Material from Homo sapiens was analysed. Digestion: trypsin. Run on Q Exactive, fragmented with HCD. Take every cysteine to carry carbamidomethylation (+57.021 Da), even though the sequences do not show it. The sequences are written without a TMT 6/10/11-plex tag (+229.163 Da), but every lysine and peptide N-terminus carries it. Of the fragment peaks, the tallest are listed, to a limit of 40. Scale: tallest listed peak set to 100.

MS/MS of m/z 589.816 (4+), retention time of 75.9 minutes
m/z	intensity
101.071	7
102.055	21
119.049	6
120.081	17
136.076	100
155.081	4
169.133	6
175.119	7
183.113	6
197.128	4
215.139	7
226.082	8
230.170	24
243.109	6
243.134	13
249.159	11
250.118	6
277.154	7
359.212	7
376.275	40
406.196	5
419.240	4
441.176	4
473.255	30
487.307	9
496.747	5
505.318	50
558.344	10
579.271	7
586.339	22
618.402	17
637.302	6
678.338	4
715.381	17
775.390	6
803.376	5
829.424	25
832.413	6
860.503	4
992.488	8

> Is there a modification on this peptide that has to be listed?
None.

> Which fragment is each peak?
imm(Q) 101.071; imm(E) 102.055; imm(Y) 136.076; internal LE-CO 215.139; whole tag 230.170; internal NQ 243.109; internal LE 243.134; internal YL-CO 249.159; internal YL 277.154; b1 359.212; y1 376.275; internal YLE 406.196; internal NYY 441.176; b2 473.255; y2-H2O 487.307; y2 505.318; a3 558.344; b3 586.339; y3 618.402; b4 715.381; b5 829.424; y5 860.503; b6 992.488

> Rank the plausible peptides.
ENLENYYLEVNQLEK [99%]